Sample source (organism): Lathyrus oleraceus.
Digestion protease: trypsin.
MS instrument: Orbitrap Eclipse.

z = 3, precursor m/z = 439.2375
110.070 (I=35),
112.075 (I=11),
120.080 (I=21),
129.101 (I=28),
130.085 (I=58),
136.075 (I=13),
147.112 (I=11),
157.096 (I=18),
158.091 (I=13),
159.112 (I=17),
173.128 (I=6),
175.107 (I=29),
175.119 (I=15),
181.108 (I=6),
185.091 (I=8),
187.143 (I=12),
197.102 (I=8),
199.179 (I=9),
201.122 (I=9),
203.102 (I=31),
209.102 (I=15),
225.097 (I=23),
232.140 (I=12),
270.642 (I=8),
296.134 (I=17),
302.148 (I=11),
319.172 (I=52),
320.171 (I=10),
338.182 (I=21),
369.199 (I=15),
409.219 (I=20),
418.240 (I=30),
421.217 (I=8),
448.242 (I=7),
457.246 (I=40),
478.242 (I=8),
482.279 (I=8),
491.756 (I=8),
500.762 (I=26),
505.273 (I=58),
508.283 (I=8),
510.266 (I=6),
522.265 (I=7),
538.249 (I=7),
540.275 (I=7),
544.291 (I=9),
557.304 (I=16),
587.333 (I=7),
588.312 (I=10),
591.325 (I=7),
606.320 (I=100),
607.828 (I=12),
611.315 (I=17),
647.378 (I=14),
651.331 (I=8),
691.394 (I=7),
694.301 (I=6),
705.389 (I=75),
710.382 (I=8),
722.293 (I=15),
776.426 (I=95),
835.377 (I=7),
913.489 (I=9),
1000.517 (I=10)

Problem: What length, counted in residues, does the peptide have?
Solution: It has 13 residues.

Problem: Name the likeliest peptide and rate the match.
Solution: TTLSHAVTSVSGR
Est. probability: 99%
Other contenders: none close

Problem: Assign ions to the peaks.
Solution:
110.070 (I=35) imm. H,
112.075 (I=11) ?,
120.080 (I=21) ?,
129.101 (I=28) ?,
130.085 (I=58) ?,
136.075 (I=13) ?,
147.112 (I=11) ?,
157.096 (I=18) ?,
158.091 (I=13) y1-NH3,
159.112 (I=17) ?,
173.128 (I=6) int LS-CO,
175.107 (I=29) a2,
175.119 (I=15) y1,
181.108 (I=6) int HA-CO,
185.091 (I=8) b2-H2O,
187.143 (I=12) ?,
197.102 (I=8) int SH-CO,
199.179 (I=9) ?,
201.122 (I=9) int LS,
203.102 (I=31) b2,
209.102 (I=15) int HA,
225.097 (I=23) int SH,
232.140 (I=12) y2,
270.642 (I=8) b5^2+,
296.134 (I=17) int SHA,
302.148 (I=11) y3-NH3,
319.172 (I=52) y3,
320.171 (I=10) int LSH-H2O,
338.182 (I=21) int LSH,
369.199 (I=15) ?,
409.219 (I=20) int LSHA,
418.240 (I=30) y4,
421.217 (I=8) ?,
448.242 (I=7) y9-H2O^2+,
457.246 (I=40) y9^2+,
478.242 (I=8) ?,
482.279 (I=8) ?,
491.756 (I=8) y10-H2O^2+,
500.762 (I=26) y10^2+,
505.273 (I=58) y5,
508.283 (I=8) ?,
510.266 (I=6) ?,
522.265 (I=7) b5-H2O,
538.249 (I=7) ?,
540.275 (I=7) b5,
544.291 (I=9) ?,
557.304 (I=16) y11^2+,
587.333 (I=7) ?,
588.312 (I=10) y6-H2O,
591.325 (I=7) ?,
606.320 (I=100) y6,
607.828 (I=12) y12^2+,
611.315 (I=17) b6,
647.378 (I=14) ?,
651.331 (I=8) ?,
691.394 (I=7) ?,
694.301 (I=6) ?,
705.389 (I=75) y7,
710.382 (I=8) b7,
722.293 (I=15) ?,
776.426 (I=95) y8,
835.377 (I=7) ?,
913.489 (I=9) y9,
1000.517 (I=10) y10